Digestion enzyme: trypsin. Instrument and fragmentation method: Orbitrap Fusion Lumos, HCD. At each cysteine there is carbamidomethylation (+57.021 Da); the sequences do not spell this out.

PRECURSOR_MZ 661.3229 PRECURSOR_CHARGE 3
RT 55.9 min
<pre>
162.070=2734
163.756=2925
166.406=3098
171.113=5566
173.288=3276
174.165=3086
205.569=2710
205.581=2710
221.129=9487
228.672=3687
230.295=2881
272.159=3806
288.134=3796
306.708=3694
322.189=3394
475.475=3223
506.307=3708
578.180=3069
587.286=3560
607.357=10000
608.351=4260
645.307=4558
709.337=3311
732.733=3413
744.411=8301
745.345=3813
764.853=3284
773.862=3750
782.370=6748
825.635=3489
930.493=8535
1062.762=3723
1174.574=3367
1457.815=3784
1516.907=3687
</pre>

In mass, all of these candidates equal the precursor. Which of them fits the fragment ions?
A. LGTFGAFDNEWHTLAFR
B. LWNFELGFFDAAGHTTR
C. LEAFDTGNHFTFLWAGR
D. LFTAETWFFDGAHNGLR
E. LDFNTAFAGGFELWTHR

Answer: A
Matched b and y ions by option: 9 for A, 0 for B, 0 for C, 0 for D and 1 for E.

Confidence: secure
Ions assigned: 171.113 [b2], 272.159 [b3], 322.189 [y2], 506.307 [y4], 587.286 [y9^2], 607.357 [y5], 709.337 [y11-18^2], 744.411 [y6], 745.345 [y12-17^2], 773.862 [y13-17^2], 782.370 [y13^2], 930.493 [y7]